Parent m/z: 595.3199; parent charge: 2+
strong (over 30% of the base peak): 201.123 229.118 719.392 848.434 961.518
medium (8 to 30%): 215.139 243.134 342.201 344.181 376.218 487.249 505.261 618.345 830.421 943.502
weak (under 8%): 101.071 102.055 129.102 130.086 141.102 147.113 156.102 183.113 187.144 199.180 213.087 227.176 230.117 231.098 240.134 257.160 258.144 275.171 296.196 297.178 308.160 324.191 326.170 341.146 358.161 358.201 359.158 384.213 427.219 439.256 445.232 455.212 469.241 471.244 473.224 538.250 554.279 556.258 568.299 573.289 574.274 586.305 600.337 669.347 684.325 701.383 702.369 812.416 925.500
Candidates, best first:
  DLLETIETQK, secure
Modified residues: none
Chemical formula: C51H88N12O20
Theoretical neutral mass: 1188.6238 Da
Explained intensity: 91%
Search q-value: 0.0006
Neutral mass: 1188.625 Da
Labelled peaks: {"y1": 147.113, "y2": 275.171, "y3": 376.218, "y4": 505.261, "y5": 618.345, "y6": 719.392, "y7": 848.434, "y8": 961.518, "b2": 229.118, "b3": 342.201, "b4": 471.244, "y1-H2O": 129.102, "y1-NH3": 130.086, "y2-H2O": 257.160, "y2-NH3": 258.144, "y4-H2O": 487.249, "y5-H2O": 600.337, "y6-H2O": 701.383, "y6-NH3": 702.369, "y7-H2O": 830.421, "y8-H2O": 943.502, "b3-H2O": 324.191, "b5-H2O": 554.279, "a2": 201.123, "int TI-CO": 187.144, "int LL-CO": 199.180, "int ET-H2O": 213.087, "int TI": 215.139, "int LL": 227.176, "int ET": 231.098, "int LE": 243.134, "int LET-H2O": 326.170, "int ETQ-H2O": 341.146, "int LET": 344.181, "int ETQ": 359.158, "int TIET": 445.232, "int ETIE": 473.224, "imm. Q": 101.071, "imm. E": 102.055}

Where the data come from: Proteolysis: trypsin. Acquisition instrument: Orbitrap Fusion Lumos.